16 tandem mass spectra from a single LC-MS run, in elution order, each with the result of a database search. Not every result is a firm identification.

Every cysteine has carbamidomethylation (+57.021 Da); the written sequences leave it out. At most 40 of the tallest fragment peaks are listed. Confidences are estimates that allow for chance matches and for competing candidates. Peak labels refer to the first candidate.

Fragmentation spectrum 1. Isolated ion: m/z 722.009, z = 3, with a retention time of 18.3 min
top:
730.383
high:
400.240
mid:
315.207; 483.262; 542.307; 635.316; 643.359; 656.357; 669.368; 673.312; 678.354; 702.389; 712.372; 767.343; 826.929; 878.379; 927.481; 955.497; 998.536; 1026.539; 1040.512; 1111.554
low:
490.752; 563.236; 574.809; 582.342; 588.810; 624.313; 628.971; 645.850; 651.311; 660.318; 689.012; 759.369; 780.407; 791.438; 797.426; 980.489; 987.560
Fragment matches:
y6 767.343
b5 542.307
b6 643.359
b7 730.383
b9 955.497
b10 1026.539
b12^2+ 635.316
y4-H3PO4 483.262
y4-H2O 563.236
y5-H3PO4 582.342
y6-H3PO4 669.368
y7-H3PO4 797.426
y7-NH3 878.379
y9-H3PO4 1040.512
y10-H3PO4 1111.554
b7-H2O 712.372
a7 702.389
a10 998.536
First choice: RQGSITSPQANEQSVT(+79.97)PQR 0.98
Intensity explained: 61%

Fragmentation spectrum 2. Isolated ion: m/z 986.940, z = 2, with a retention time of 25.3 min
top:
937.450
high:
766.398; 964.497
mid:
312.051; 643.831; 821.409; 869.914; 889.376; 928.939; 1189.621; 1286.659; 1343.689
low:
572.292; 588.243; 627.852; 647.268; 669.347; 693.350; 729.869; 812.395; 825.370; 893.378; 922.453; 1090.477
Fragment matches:
y4 572.292
y5 669.347
y6 766.398
y8 964.497
y10 1189.621
y11 1286.659
y11^2+ 643.831
y12 1343.689
y15^2+ 821.409
y15-H2O^2+ 812.395
b6-H3PO4 588.243
parent-H3PO4^2+ 937.450
First choice: YS(+79.97)PSNGPPQPTPPPHYR isolated at M+1 0.95
Intensity explained: 73%

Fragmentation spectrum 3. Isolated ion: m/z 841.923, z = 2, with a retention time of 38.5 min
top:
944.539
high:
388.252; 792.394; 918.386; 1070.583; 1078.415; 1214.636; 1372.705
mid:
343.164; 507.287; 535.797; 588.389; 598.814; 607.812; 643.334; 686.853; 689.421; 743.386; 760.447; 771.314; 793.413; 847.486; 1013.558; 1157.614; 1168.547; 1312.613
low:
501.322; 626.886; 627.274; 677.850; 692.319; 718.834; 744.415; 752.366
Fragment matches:
y3 388.252
y6 689.421
y7 760.447
y8 847.486
y9 944.539
y11 1168.547
y13 1312.613
y14^2+ 692.319
y16^2+ 792.394
y10-H3PO4 1013.558
y10-H3PO4^2+ 507.287
y11-H3PO4 1070.583
y11-H3PO4^2+ 535.797
y12-H3PO4 1157.614
y13-H3PO4 1214.636
y13-H3PO4^2+ 607.812
y14-H3PO4^2+ 643.334
y15-H3PO4 1372.705
y15-H3PO4^2+ 686.853
y16-H3PO4^2+ 743.386
First choice: VLSAGSGS(+79.97)PSATSILQK 0.99
Intensity explained: 74%

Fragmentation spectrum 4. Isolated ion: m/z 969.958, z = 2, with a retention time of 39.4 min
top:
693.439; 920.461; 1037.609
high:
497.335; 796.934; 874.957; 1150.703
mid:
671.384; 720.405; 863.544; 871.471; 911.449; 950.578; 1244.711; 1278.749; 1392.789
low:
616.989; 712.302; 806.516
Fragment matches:
y6 693.439
y7 806.516
y8 863.544
y9 950.578
y10 1037.609
y11 1150.703
y12 1278.749
y13 1392.789
y15-H3PO4^2+ 796.934
parent-H3PO4^2+ 920.461
First choice: SCS(+79.97)MNQLSSGIPVPKPR isolated at M+1 0.80 or S(+79.97)CSMNQLSSGIPVPKPR isolated at M+1 0.20
The doubt is over which residue is modified.

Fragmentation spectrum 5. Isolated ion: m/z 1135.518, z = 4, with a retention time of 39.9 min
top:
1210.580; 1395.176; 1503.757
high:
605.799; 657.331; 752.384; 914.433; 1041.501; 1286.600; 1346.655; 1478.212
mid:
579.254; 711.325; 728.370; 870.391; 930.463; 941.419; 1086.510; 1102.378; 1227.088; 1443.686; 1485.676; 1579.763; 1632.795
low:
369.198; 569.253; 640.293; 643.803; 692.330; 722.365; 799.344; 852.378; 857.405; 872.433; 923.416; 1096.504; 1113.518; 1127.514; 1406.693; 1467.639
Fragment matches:
y11 1503.757
y11^2+ 752.384
y26^2+ 1478.212
b7 870.391
b8 941.419
b7-H2O 852.378
b8-H2O 923.416
First choice: NT(+79.97)LRAFSAPQN(+0.98)SESQAHVSGGGDDSSRPTVWYHETLEWLK 0.20 or NT(+79.97)LRAFSAPQNSESQAHVSGGGDDSSRPTVWYHETLEWLK isolated at M+1 0.10 or none of these 0.70
A deamidated peptide is hard to tell from a heavier isotope of the unmodified one.

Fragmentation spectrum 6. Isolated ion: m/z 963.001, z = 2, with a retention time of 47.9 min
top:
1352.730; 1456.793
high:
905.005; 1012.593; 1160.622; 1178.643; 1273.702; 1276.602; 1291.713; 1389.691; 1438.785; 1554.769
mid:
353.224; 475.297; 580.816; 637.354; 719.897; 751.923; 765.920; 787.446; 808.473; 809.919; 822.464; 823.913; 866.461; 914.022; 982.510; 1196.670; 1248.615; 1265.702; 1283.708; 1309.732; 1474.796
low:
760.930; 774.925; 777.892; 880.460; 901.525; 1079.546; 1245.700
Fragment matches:
y13 1554.769
y13^2+ 777.892
b7 787.446
b9 1012.593
b11 1196.670
b12 1283.708
b15^2+ 823.913
b16^2+ 880.460
y13-H3PO4 1456.793
b12-H2O 1265.702
b13-H3PO4 1352.730
b15-H3PO4^2+ 774.925
First choice: GVTIPYRPKPSSS(+79.97)PVIF 0.95
Intensity explained: 37%

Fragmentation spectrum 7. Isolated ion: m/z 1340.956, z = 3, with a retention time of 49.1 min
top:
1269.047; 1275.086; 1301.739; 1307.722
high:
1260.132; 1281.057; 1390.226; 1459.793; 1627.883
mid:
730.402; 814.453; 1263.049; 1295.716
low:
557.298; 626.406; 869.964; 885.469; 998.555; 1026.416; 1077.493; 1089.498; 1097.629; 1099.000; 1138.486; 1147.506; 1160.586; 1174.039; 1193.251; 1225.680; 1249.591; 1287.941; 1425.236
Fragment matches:
y5 557.298
y8 885.469
y9 998.555
y10 1097.629
y11 1225.680
y13 1459.793
y13^2+ 730.402
y15 1627.883
y15^2+ 814.453
y24^2+ 1390.226
y16-NH3^2+ 869.964
b20-H3PO4^2+ 1147.506
First choice: SSTS(+79.97)PCGTSKS(+79.97)PNREWEVLQPAPHQVITNLPEGVR isolated at M+2 0.10 or S(+79.97)STS(+79.97)PCGTSKSPNREWEVLQPAPHQVITNLPEGVR isolated at M+2 0.10 or S(+79.97)STSPCGTSKS(+79.97)PNREWEVLQPAPHQVITNLPEGVR isolated at M+2 0.10 or none of these 0.70
The doubt is over which residue is modified.

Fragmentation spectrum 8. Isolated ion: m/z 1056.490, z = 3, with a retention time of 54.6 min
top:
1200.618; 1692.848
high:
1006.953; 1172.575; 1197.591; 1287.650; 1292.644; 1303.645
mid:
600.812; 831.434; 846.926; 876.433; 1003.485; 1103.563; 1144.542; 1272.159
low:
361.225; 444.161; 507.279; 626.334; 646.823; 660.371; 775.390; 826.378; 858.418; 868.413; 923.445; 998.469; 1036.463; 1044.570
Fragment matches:
y6 660.371
y7 775.390
y8 876.433
y10 1103.563
y11 1200.618
y11^2+ 600.812
y12 1287.650
y8-H2O 858.418
y23-H3PO4^2+ 1197.591
y25-H3PO4^2+ 1303.645
First choice: SGSETPDGPLS(+79.97)PGKMEDISPVQTDALDSVR isolated at M+2 0.85 or none of these 0.15
Intensity explained: 43%

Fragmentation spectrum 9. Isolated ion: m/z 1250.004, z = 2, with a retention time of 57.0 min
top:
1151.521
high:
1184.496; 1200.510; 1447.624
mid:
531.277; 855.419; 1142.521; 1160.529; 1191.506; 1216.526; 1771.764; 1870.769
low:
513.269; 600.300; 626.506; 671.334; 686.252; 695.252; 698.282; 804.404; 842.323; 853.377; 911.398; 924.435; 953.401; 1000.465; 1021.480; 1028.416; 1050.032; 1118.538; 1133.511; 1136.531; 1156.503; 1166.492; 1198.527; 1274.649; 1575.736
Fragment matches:
y5 531.277
y6 698.282
y9 953.401
b6 695.252
b7 842.323
b8 1028.416
b9 1184.496
y5-H2O 513.269
y6-H3PO4 600.300
y7-H3PO4 671.334
y9-H3PO4 855.419
y12-H3PO4 1216.526
y15-H3PO4^2+ 853.377
b9-H2O 1166.492
b12-H3PO4 1447.624
a9 1156.503
parent-H3PO4^2+ 1200.510
First choice: SSEFEDFWRPPS(+79.97)PSAS(+79.97)PASEK isolated at M+1 0.85 or none of these 0.15
Intensity explained: 51%

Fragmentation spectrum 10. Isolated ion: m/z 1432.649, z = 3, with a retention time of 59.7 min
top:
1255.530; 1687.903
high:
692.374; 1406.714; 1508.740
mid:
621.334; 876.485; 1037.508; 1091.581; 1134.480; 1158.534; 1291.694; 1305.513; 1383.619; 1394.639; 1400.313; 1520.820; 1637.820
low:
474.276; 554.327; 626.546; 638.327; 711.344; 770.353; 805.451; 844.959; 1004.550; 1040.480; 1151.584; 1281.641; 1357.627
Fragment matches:
y4 474.276
y5 621.334
y6 692.374
y7 805.451
y8 876.485
y9 1004.550
y10 1091.581
y12 1291.694
y13 1406.714
y16 1687.903
b5 554.327
b10 1151.584
b13 1508.740
b14 1637.820
y26-H3PO4^2+ 1394.639
b18-H3PO4^2+ 1040.480
b22-H3PO4^2+ 1255.530
First choice: KKAPEPEEEIEEVEES(+79.97)EDEGEDPALDSLSQAIAFQQAK isolated at M+1 0.90
Intensity explained: 74%

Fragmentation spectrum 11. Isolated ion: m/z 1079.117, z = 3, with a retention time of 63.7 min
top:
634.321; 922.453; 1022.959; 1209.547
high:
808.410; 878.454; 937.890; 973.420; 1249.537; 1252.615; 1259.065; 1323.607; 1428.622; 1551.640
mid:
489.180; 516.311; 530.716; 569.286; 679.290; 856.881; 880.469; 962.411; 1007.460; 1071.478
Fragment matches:
y4 516.311
y6 808.410
y7 922.453
y26^2+ 1551.640
int(TEEE) 489.180
First choice: MTEEEVEMLVAGHEDS(+79.97)NGCINYEELVR isolated at M+2 0.40 or MT(+79.97)EEEVEMLVAGHEDSN(+0.98)GCINYEELVR isolated at M+1 0.20 or none of these 0.40

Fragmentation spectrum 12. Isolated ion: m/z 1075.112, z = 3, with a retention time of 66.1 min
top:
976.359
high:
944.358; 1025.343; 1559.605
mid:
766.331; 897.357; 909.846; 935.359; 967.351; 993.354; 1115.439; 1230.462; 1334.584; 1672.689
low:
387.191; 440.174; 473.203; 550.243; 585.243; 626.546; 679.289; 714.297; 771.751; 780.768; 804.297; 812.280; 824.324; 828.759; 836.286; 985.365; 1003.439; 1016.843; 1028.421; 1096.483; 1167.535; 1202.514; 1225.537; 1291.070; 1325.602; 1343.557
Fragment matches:
y5 550.243
y6 679.289
y7 766.331
y8 897.357
y9 1028.421
y10 1115.439
y11 1230.462
y12 1343.557
y14 1559.605
y15 1672.689
y19^2+ 1096.483
y21^2+ 1167.535
y8-H2O^2+ 440.174
First choice: TSSEAS(+79.97)MDAAYLDKISELDSMMSESDNSK isolated at M+1 0.30 or TSS(+79.97)EASMDAAYLDKISELDSMMSESDNSK isolated at M+1 0.25 or TS(+79.97)SEASMDAAYLDKISELDSMMSESDNSK isolated at M+1 0.20 or T(+79.97)SSEASMDAAYLDKISELDSMMSESDNSK isolated at M+1 0.15
The doubt is over which residue is modified.

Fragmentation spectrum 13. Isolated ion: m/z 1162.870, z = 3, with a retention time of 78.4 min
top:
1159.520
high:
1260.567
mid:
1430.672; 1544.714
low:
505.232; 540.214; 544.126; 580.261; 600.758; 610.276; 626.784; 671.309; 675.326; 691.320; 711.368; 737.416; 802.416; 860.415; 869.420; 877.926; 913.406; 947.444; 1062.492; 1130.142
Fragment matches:
y4 505.232
y8 947.444
y10 1159.520
y10^2+ 580.261
y11 1260.567
y13 1430.672
y14 1544.714
y16^2+ 877.926
y16-NH3^2+ 869.420
First choice: QM(+15.99)DTVLSSS(+79.97)PDVLFDPINGLTPDEEALSNER isolated at M+1 0.35 or QM(+15.99)DTVLS(+79.97)SSPDVLFDPINGLTPDEEALSNER isolated at M+1 0.10 or QM(+15.99)DTVLSS(+79.97)SPDVLFDPINGLTPDEEALSNER isolated at M+1 0.10 or QM(+15.99)DT(+79.97)VLSSSPDVLFDPINGLTPDEEALSNER isolated at M+1 0.05 or none of these 0.40
The doubt is over which residue is modified.

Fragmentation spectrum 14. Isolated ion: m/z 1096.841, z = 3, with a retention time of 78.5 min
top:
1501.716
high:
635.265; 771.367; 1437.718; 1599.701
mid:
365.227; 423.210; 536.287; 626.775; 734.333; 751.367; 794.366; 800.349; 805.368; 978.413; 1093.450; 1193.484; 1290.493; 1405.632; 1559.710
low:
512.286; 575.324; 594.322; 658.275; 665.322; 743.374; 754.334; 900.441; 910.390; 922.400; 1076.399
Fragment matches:
y3 423.210
y4 536.287
y5 665.322
y6 794.366
y8 1076.399
y10 1290.493
y13 1599.701
y13^2+ 800.349
b5 658.275
b6 771.367
b12 1405.632
y8-H3PO4 978.413
y9-H3PO4 1093.450
y13-H3PO4 1501.716
y13-H3PO4^2+ 751.367
b6-NH3 754.334
a6 743.374
int(PSSFTD) 635.265
First choice: WVEENIPSSFTDVALPVLVDS(+79.97)DEEIM(+15.99)TR isolated at M+1 0.90
Intensity explained: 70%

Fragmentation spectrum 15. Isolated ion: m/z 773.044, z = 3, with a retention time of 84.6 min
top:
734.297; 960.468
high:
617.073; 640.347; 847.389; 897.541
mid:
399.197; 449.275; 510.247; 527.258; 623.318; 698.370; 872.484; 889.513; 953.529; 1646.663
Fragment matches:
y6 734.297
y7 847.389
y8 960.468
b3 399.197
b4 527.258
b5 640.347
b5-NH3 623.318
First choice: (+43.01)-QQVQLLAEMCILIDENDNK 0.40 or none of these 0.60

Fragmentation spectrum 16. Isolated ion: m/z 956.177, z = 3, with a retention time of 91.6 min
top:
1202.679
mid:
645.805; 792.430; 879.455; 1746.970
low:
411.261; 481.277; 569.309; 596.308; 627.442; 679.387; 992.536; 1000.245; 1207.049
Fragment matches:
y5 596.308
y7 792.430
y8 879.455
y9 992.536
y11 1202.679
b5-H3PO4 481.277
b7-H3PO4 679.387
int(PLLS) 411.261
First choice: NAIS(+79.97)LPTIGGSQALM(+15.99)LPLLSPVTFNSK isolated at M+1 0.50 or NAISLPTIGGS(+79.97)QALM(+15.99)LPLLSPVTFNSK isolated at M+1 0.25 or NAISLPT(+79.97)IGGSQALM(+15.99)LPLLSPVTFNSK isolated at M+1 0.15
The doubt is over which residue is modified.

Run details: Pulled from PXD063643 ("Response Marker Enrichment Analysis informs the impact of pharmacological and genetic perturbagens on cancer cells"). Organism(s): Homo sapiens. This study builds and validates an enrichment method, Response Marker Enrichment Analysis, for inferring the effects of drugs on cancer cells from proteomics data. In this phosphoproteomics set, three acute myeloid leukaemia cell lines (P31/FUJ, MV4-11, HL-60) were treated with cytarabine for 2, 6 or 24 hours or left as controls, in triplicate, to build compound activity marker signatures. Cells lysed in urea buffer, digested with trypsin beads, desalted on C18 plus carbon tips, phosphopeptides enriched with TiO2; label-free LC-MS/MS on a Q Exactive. Sample conditions: strain: P31/FUJ; material: acute myeloid leukaemia cell line cells; health: acute myeloid leukaemia; treatment: cytarabine; dose: 2 µM; time: 24 h; extract: phosphopeptide enrichment (TiO2). Digestion protease: trypsin. The experiment used Q Exactive as its mass spectrometer.